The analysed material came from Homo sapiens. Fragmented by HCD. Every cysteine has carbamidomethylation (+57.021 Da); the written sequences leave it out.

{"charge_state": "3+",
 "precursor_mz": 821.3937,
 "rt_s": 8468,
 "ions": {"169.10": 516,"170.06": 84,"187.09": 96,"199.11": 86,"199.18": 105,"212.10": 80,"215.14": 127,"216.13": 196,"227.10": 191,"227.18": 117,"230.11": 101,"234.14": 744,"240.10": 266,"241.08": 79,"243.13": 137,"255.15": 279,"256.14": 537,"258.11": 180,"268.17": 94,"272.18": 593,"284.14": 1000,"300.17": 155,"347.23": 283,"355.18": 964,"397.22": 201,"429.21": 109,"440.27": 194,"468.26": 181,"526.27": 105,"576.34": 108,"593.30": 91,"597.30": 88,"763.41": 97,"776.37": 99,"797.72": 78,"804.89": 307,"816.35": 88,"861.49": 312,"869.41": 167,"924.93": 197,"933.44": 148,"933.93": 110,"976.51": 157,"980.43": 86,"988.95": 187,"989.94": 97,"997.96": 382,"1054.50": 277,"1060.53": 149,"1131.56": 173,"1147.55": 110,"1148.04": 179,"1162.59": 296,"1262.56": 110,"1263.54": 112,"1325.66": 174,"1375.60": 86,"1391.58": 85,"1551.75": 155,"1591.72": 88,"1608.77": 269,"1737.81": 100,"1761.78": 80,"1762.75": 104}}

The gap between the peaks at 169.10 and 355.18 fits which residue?
The observed gap, 186.08, agrees with the residue mass of tryptophan (W), 186.08.

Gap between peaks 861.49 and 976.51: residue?
The gap comes to 115.02. The residue that fits is aspartate (D), residue mass 115.03.

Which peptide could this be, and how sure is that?
APWIEQEGPEYWDRETQISK
Confidence: 0.99
Not ruled out: none found

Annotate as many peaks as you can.
b2 at 169.10; int PE-CO at 199.11; int TQ-H2O at 212.10; int IE-CO at 215.14; y2-H2O at 216.13; int PE at 227.10; int TQ at 230.11; y2 at 234.14; int EQ-H2O at 240.10; int IE at 243.13; int PW-CO at 256.14; int EQ at 258.11; int WI-CO at 272.18; int PW at 284.14; int WI at 300.17; y3 at 347.23; b3 at 355.18; int PWI at 397.22; int WIE at 429.21; a4 at 440.27; b4 at 468.26; int PWIE at 526.27; y5 at 576.34; b5 at 597.30; y12²⁺ at 776.37; y19³⁺ at 797.72; y13²⁺ at 804.89; y7 at 861.49; y14²⁺ at 869.41; y15-NH3²⁺ at 924.93; y15²⁺ at 933.44; y8 at 976.51; y16-H2O²⁺ at 988.95; y16²⁺ at 997.96; y17²⁺ at 1054.50; y18²⁺ at 1147.55; y9 at 1162.59; y10 at 1325.66; y12 at 1551.75; y13-NH3 at 1591.72; y13 at 1608.77; y14 at 1737.81